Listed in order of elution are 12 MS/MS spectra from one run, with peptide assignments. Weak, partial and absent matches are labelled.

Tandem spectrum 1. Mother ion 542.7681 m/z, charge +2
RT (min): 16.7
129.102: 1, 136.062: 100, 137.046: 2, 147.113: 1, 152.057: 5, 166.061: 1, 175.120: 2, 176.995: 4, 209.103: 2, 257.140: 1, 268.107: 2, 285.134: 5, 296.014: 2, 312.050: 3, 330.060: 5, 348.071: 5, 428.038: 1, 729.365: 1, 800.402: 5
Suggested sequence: unassigned

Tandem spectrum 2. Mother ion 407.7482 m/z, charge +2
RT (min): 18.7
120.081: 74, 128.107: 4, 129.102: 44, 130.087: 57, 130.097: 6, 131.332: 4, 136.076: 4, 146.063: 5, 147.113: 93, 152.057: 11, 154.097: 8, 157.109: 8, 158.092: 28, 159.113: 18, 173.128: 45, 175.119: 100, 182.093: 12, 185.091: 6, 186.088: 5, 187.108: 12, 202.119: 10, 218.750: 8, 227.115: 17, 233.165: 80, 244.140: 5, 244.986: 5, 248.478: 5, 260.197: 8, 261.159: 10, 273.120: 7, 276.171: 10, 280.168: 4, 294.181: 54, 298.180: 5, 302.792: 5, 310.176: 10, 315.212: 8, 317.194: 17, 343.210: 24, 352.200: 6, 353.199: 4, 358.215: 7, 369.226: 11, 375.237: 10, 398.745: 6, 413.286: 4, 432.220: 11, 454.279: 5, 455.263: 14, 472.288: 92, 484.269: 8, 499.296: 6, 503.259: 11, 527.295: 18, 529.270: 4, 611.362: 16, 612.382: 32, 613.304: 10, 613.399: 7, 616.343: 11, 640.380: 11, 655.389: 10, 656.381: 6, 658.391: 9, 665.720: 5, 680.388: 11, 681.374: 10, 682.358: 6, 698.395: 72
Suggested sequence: VSRPSLR (prob. 0.85)
Modified residues: none; Theoretical neutral mass: 813.4821 Da; Mass error: -0.3 ppm; Stretches of unproven order: none
Peak annotations:
175.119: y1
375.237: y3
472.288: y4
358.215: y6^2
187.108: b2
343.210: b3
527.295: b5
640.380: b6
157.109: y1-H2O
158.092: y1-NH3
454.279: y4-H2O
455.263: y4-NH3
611.362: y5-NH3
698.395: y6-NH3
159.113: a2
315.212: a3
612.382: a6
398.745: prec-H2O^2

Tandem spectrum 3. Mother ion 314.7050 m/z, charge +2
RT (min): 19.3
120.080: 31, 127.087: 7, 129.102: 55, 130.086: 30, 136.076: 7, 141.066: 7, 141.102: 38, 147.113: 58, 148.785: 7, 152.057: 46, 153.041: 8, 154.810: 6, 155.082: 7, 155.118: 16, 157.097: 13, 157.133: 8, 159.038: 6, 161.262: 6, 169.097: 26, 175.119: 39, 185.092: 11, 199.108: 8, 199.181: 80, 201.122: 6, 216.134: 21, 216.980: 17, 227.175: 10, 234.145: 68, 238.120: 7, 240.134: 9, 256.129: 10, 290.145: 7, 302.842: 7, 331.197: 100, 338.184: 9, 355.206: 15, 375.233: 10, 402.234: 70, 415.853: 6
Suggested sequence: no peptide assigned

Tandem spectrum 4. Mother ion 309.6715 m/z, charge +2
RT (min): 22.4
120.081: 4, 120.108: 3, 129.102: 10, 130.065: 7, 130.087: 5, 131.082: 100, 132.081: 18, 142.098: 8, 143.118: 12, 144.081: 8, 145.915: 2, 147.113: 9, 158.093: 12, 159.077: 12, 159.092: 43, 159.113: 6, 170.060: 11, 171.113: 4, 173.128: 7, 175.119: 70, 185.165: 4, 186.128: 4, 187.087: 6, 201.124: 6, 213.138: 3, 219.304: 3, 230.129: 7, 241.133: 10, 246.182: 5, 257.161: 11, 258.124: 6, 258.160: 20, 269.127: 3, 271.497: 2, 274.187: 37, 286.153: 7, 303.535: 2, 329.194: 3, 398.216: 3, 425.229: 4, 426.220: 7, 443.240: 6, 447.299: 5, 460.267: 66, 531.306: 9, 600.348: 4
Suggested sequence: not identified

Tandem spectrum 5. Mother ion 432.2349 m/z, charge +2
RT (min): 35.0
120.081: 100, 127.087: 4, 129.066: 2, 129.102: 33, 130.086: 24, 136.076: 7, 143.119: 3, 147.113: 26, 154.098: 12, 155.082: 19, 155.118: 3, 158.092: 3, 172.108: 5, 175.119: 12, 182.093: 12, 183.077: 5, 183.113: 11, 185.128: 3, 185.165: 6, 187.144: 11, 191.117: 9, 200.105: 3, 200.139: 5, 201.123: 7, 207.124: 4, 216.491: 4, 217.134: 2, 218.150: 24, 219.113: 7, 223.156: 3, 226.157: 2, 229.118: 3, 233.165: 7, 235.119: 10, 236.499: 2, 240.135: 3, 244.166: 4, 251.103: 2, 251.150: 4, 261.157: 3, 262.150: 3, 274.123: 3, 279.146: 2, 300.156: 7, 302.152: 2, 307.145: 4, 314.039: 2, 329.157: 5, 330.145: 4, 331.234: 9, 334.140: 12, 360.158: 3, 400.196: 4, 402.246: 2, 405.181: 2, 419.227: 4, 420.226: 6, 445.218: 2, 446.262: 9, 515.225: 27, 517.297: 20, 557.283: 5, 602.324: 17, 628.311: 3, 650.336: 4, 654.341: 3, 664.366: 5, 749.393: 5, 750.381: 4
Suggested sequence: QAFADIAK (prob. 0.95)
Modified residues: none; Theoretical neutral mass: 862.4549 Da; Mass error: +0.4 ppm; Stretches of unproven order: Q1-A2
Peak annotations:
147.113: y1
218.150: y2
331.234: y3
446.262: y4
517.297: y5
664.366: y6
200.105: b2
129.102: y1-H2O
130.086: y1-NH3
200.139: y2-H2O
201.123: y2-NH3
182.093: b2-H2O
183.077: b2-NH3
329.157: b3-H2O
330.145: b3-NH3
400.196: b4-H2O
515.225: b5-H2O
628.311: b6-H2O
172.108: a2
185.128: IA internal
191.117: AF-CO internal
219.113: AF internal
229.118: DI internal
300.156: ADI internal
334.140: FAD internal
120.081: imm. F

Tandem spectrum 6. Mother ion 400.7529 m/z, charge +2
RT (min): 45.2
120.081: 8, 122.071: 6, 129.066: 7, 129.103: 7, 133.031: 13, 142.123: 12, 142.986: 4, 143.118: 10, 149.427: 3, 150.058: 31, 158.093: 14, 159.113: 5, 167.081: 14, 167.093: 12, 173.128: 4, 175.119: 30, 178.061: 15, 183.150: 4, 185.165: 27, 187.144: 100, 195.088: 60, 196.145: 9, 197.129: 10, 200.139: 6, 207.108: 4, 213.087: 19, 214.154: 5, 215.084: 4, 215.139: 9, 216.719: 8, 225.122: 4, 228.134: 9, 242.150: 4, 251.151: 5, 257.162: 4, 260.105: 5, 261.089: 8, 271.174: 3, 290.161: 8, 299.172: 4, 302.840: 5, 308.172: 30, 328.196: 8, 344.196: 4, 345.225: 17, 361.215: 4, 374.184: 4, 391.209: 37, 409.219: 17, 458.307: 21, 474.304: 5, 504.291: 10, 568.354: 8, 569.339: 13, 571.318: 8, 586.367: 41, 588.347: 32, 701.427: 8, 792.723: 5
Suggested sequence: TIQIGLR (prob. 0.70)
Peak annotations:
175.119: y1
345.225: y3
458.307: y4
586.367: y5
215.139: b2
158.093: y1-NH3
271.174: y2-NH3
328.196: y3-NH3
569.339: y5-NH3
197.129: b2-H2O
187.144: a2
299.172: QIG internal

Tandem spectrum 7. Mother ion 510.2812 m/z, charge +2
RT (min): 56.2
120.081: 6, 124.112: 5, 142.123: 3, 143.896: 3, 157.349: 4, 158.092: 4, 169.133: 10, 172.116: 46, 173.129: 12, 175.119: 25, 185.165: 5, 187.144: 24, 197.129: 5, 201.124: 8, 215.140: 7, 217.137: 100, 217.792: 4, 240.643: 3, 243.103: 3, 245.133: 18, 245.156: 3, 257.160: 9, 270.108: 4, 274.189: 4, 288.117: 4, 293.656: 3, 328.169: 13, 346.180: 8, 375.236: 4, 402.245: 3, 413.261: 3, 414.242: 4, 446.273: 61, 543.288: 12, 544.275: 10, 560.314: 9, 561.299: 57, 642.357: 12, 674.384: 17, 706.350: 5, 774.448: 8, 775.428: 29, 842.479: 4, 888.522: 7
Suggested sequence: MLTTDGILR (prob. 0.25) / MTLTDGILR (prob. 0.05)
Two adjacent residues could be the other way round.
Peak annotations (first sequence):
175.119: y1
674.384: y6
775.428: y7
888.522: y8
245.133: b2
346.180: b3
158.092: y1-NH3
328.169: b3-H2O
217.137: a2
Further peaks fit a co-eluting peptide: MLTINATVR, 2+, precursor 509.79. Ions: y2 274.189, y3 375.236, y4 446.273, y5 560.314, y7 774.448

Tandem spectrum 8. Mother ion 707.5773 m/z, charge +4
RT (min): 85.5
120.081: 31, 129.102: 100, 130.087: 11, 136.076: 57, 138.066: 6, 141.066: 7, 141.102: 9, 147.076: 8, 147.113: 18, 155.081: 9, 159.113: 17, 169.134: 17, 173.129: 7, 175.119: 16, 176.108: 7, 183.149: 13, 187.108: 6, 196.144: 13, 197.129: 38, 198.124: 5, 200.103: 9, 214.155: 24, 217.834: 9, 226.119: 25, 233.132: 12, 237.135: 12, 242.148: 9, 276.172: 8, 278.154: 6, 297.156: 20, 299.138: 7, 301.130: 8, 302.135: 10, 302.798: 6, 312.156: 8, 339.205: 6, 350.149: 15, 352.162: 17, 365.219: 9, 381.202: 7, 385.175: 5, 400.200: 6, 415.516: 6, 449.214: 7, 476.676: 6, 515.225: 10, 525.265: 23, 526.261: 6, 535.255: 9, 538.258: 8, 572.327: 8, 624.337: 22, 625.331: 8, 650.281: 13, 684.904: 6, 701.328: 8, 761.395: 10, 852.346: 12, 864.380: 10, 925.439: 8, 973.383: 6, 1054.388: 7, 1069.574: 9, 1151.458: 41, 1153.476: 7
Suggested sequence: unassigned

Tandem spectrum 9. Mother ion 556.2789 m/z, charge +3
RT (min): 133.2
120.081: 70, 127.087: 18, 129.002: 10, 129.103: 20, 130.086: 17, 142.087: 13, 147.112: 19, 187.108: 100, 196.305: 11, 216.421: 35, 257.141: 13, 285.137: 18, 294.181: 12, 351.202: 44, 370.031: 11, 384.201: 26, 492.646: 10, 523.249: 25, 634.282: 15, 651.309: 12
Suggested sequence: unidentified

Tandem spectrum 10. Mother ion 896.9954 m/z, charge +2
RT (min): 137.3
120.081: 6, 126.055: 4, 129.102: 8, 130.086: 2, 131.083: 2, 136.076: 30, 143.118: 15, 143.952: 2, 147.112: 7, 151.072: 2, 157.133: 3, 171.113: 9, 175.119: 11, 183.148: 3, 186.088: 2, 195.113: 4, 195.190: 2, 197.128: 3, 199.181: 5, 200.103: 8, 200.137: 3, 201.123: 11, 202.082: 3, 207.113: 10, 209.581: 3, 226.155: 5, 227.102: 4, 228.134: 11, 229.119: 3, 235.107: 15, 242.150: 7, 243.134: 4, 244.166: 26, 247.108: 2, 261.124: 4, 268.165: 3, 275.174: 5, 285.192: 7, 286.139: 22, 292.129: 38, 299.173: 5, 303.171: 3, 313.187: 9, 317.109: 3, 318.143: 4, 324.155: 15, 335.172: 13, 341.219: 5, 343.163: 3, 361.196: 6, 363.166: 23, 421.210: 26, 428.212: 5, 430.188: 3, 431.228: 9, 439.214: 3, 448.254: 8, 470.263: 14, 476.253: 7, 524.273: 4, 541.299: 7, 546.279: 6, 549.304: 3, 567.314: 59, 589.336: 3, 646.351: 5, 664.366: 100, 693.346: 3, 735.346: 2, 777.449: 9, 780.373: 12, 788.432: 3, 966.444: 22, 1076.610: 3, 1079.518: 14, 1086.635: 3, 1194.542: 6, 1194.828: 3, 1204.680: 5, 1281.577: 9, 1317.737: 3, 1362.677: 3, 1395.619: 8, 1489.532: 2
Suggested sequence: unidentified
Part of the spectrum fits: AVDLNSDLGESFGQWR, 2+, precursor 897.43. Ions: b2 171.113, y1 175.119, b3 286.139, y2 361.196, y4 546.279, y5 693.346, y6 780.373, y8 966.444

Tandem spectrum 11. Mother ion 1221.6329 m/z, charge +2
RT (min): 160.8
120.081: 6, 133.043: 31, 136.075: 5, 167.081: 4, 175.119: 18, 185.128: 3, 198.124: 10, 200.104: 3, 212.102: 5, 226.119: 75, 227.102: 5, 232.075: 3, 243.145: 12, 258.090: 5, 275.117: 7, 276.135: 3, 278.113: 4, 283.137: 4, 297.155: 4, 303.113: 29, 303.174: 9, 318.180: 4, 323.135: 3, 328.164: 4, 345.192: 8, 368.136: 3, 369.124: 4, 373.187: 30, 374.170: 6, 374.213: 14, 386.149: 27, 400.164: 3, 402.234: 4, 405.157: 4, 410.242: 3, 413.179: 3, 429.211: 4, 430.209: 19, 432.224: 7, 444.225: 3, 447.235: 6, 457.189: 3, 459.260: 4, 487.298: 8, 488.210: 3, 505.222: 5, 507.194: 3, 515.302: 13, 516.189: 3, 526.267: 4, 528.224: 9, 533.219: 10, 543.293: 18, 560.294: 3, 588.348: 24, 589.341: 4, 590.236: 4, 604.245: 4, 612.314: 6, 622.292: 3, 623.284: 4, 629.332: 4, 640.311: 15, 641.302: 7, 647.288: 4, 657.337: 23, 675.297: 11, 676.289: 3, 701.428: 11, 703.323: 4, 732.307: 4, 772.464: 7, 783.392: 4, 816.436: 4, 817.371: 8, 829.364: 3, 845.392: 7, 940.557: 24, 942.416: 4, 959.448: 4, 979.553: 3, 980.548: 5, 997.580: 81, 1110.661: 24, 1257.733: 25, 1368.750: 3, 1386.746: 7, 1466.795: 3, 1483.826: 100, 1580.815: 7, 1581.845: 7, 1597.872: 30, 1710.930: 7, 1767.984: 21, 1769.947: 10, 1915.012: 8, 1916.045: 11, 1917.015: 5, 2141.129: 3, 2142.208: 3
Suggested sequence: not identified

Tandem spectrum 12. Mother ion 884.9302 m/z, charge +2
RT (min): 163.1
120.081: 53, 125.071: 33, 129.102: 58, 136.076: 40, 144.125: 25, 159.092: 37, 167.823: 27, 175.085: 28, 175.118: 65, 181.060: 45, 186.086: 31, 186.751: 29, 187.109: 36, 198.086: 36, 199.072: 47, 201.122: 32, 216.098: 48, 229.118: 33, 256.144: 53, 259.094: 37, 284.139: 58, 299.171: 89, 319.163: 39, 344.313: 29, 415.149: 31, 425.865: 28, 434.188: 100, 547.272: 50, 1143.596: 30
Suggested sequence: no confident match

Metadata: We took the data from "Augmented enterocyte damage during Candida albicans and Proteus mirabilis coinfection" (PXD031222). Organisms in this study: Candida albicans and Proteus mirabilis HI4320. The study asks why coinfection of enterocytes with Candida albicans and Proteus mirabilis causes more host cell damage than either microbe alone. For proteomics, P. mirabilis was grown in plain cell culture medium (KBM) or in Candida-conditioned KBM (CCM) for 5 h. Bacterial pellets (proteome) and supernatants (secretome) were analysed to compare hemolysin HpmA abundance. Recorded for this sample: strain: HI4320; medium: KBM cell culture medium; treatment: none (unconditioned medium); time: 5 h. Proteins were proteolysed with trypsin. The spectra were recorded on Q Exactive HF.